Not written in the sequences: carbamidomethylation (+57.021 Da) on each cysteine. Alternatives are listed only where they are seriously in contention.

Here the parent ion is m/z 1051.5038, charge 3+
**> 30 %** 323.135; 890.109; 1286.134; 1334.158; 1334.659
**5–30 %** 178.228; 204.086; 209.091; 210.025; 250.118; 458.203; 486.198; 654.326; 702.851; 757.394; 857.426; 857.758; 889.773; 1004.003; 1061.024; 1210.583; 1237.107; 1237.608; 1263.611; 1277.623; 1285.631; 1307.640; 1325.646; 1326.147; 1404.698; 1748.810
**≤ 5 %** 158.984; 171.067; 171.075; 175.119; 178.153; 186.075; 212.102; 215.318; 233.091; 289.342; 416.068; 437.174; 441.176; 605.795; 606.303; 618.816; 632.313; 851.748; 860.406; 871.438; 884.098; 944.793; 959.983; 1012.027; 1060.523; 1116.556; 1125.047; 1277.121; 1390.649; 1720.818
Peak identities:
y1	175.119
b2	209.091
b3	323.135
a4	458.203
b4	486.198
y10++	605.795
y11++	654.326
y12++	702.851
y6	757.394
y7	871.438
y16++	959.983
y18++	1060.523
y18++ isotope	1061.024
y10	1210.583
y21++	1237.107
y21++ isotope	1237.608
y22-NH3++	1277.121
y22-NH3++ isotope	1277.623
y22++	1285.631
y22++ isotope	1286.134
y11	1307.640
y23-NH3++	1325.646
y23-NH3++ isotope	1326.147
y23++	1334.158
y23++ isotope	1334.659
b12	1390.649
y12	1404.698
a15	1720.818
b15	1748.810
What it could be:
* (-17.03)-QPNYPPPQQNSRPNFPPPQNNPTQQQR	99%
Formula: C137H202N44O43 | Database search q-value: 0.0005

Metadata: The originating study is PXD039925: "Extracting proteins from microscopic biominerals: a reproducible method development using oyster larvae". Material from Magallana hongkongensis was analysed. Conditions of this sample: material: larval shell; time: larva. The proteins were cleaved with trypsin. These are HCD spectra acquired on Orbitrap Fusion Lumos.